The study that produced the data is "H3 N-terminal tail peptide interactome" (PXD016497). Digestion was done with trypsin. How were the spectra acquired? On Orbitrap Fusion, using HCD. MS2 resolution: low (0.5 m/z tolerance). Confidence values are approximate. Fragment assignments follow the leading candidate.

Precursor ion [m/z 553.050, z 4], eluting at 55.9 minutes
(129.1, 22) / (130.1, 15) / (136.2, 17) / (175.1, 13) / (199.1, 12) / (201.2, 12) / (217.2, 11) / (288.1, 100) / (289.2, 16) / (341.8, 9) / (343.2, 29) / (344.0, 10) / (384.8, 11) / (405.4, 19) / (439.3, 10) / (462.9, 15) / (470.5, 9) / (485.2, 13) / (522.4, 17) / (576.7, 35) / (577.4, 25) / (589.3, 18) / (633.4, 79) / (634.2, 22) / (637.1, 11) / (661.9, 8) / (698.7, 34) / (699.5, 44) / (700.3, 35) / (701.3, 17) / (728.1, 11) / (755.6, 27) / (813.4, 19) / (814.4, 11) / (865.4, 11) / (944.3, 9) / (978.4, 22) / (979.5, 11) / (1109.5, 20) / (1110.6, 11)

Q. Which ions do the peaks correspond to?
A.
ion	m/z
y1	175.1
y2	288.1
y6^2	405.4
y7^2	462.9
y9^2	576.7
y10^2	633.4
y11^2	698.7
y12^2	755.6
b5	485.2
b8	813.4
b9	944.3
b8 M+1	814.4

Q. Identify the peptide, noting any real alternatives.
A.
  KLDAGSQLMLIDDLHRDIR 99%